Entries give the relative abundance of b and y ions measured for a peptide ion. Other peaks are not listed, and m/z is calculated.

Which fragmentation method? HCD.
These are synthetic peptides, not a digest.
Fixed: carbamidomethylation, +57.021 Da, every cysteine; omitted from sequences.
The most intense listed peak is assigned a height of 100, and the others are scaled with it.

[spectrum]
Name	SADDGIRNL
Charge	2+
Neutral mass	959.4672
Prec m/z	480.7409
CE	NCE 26
peak 132.10 3 [y1]; peak 159.08 58 [b2]; peak 246.14 3 [y2]; peak 274.10 16 [b3]; peak 286.68 1 [y5 2+]; peak 344.19 1 [y6 2+]; peak 358.17 1 [b7 2+]; peak 389.13 6 [b4]
peak 401.71 2 [y7 2+]; peak 402.25 22 [y3]; peak 415.19 2 [b8 2+]; peak 437.22 2 [y8 2+]; peak 446.15 3 [b5]; peak 515.33 9 [y4]; peak 559.24 1 [b6]; peak 572.35 41 [y5]
peak 687.38 36 [y6]; peak 715.34 4 [b7]; peak 802.41 100 [y7]; peak 829.38 4 [b8]; peak 873.44 5 [y8]

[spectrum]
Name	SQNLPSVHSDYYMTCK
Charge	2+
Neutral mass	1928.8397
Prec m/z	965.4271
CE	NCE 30
peak 147.11 6 [y1]; peak 216.10 85 [b2]; peak 307.14 28 [y2]; peak 330.14 100 [b3]; peak 408.19 28 [y3]; peak 443.22 32 [b4]; peak 539.23 10 [y4]; peak 602.74 2 [y9 2+]
peak 696.31 2 [b12 2+]; peak 702.29 9 [y5]; peak 726.38 4 [b7]; peak 744.32 51 [y12 2+]; peak 800.86 12 [y13 2+]; peak 857.88 11 [y14 2+]; peak 863.44 6 [b8]; peak 865.36 17 [y6]
peak 980.39 5 [y7]; peak 1065.50 7 [b10]; peak 1067.42 24 [y8]; peak 1204.48 36 [y9]; peak 1228.56 6 [b11]; peak 1303.54 6 [y10]; peak 1390.58 8 [y11]; peak 1487.63 84 [y12]
peak 1522.66 7 [b13]; peak 1600.71 5 [y13]; peak 1623.71 2 [b14]

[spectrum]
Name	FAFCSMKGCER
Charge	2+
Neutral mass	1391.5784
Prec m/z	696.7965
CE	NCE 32
peak 175.12 26 [y1]; peak 219.11 53 [b2]; peak 304.16 4 [y2]; peak 366.18 15 [b3]; peak 464.19 5 [y3]; peak 514.21 61 [y8 2+]; peak 521.21 64 [y4]; peak 587.74 100 [y9 2+]
peak 623.26 52 [y10 2+]; peak 649.31 47 [y5]; peak 780.35 38 [y6]; peak 867.38 99 [y7]; peak 1027.41 69 [y8]; peak 1174.48 41 [y9]; peak 1245.52 4 [y10]

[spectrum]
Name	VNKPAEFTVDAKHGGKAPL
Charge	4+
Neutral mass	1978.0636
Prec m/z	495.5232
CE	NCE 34
peak 132.10 18 [y1]; peak 214.12 7 [b2]; peak 229.15 100 [y2]; peak 300.19 11 [y3]; peak 320.18 1 [b6 2+]; peak 340.20 20 [y7 2+]; peak 342.21 2 [b3]; peak 364.88 1 [y11 3+]
peak 393.71 1 [b7 2+]; peak 398.56 1 [y12 3+]; peak 404.25 2 [y8 2+]; peak 428.29 1 [y4]; peak 439.76 14 [y9 2+]; peak 447.58 1 [y13 3+]; peak 485.31 3 [y5]; peak 497.28 20 [y10 2+]
peak 510.30 2 [b5]; peak 542.33 9 [y6]; peak 546.63 4 [y16 3+]; peak 546.81 19 [y11 2+]; peak 584.31 1 [b17 3+]; peak 589.32 4 [y17 3+]; peak 597.34 18 [y12 2+]; peak 639.35 10 [b6]
peak 670.87 7 [y13 2+]; peak 679.39 16 [y7]; peak 735.39 4 [y14 2+]; peak 770.91 3 [y15 2+]; peak 786.41 3 [b7]; peak 807.48 2 [y8]; peak 819.44 15 [y16 2+]; peak 878.52 3 [y9]
peak 887.46 2 [b8]; peak 993.55 7 [y10]; peak 1092.62 3 [y11]; peak 1193.66 2 [y12]; peak 1340.73 1 [y13]